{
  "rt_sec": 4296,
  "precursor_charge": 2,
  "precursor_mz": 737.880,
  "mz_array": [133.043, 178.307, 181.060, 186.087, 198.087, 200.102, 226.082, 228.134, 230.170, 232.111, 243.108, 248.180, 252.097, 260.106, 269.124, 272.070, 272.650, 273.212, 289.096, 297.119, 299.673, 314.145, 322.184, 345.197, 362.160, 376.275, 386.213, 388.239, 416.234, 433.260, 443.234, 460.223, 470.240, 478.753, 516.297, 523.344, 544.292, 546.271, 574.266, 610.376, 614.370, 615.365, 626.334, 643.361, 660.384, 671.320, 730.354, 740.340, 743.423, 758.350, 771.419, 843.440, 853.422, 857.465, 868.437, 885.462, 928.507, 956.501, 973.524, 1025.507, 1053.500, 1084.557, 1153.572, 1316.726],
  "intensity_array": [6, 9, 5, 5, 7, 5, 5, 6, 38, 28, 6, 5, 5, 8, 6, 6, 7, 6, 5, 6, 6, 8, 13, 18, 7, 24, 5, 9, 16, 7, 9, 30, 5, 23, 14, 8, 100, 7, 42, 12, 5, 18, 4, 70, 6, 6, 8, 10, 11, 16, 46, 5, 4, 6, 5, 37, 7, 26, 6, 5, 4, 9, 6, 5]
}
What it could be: {"[+229.1629]-DAQVQNAQC[+57.0215]VL": 0.99}
Modified residues: a TMT 6/10/11-plex tag on the N-terminus and carbamidomethylation on C9
Elemental formula: C58[13C]4H104N17[15N]O21S
Monoisotopic mass: 1473.7449 Da
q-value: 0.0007
From protein: Keratin, type I cytoskeletal 20 (Krt20, Q9D312)
Protein's organism: Mus musculus
Precursor neutral mass: 1473.745 Da
Termini: one end was not made by the enzyme
Stretches of unproven order: C9-L11
Interpreted peaks: 133.043 Imm-C(cam) | 186.087 int NA | 200.102 int AQ | 228.134 int QV | 230.170 tag ion | 232.111 int C[+57.0215]V-CO | 243.108 int QN | 260.106 int C[+57.0215]V | 289.096 int QC[+57.0215] | 314.145 int QNA | 345.197 b1 | 388.239 a2 | 416.234 b2 | 516.297 a3 | 544.292 b3 | 615.365 a4 | 626.334 b4-NH3 | 643.361 b4 | 743.423 a5 | 771.419 b5 | 857.465 a6 | 868.437 b6-NH3 | 885.462 b6 | 928.507 a7 | 956.501 b7 | 1084.557 b8

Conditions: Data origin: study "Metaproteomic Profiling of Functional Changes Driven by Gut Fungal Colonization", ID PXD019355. Sample from Mus musculus. Experimental condition: material: jejunal tissue. Protease: trypsin. Setup: Orbitrap Fusion Lumos, HCD.